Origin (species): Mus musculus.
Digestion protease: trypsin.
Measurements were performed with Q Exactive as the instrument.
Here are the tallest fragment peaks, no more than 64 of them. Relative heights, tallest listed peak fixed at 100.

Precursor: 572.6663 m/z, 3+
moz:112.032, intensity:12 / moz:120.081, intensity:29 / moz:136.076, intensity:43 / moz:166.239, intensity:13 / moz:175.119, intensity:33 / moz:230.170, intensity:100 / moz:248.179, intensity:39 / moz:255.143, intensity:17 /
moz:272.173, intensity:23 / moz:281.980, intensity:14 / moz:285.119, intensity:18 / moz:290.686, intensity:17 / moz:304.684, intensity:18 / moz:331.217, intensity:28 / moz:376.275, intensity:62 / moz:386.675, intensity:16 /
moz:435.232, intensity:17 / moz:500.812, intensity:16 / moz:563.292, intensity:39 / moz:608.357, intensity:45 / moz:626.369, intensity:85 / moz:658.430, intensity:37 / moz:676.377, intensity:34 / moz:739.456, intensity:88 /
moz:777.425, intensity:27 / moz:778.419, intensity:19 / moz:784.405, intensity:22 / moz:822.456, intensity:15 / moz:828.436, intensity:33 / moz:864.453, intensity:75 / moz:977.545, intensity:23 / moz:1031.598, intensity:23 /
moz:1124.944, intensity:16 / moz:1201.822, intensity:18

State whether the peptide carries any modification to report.
Yes. To be listed: a TMT 6/10/11-plex tag on the N-terminus.

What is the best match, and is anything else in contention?
[+229.1629]-TPPTLLSTLQYPR, 0.99

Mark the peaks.
* 230.17 = cleaved tag
* 739.46 = b5
* 626.37 = b4
* 864.45 = y7
* 608.36 = b4-H2O
* 136.08 = imm. Y
* 563.29 = y4
* 676.38 = y5
* 175.12 = y1
* 331.22 = b1
* 777.43 = y6
* 977.55 = y8
* 272.17 = y2
* 255.14 = y2-NH3
* 435.23 = y3

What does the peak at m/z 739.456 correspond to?
The annotation at m/z 739.456 is b5, which stands for the first 5 residues (TPPTL), charge 1+.

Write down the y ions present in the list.
y1, y2, y3, y4, y5, y6, y7 and y8.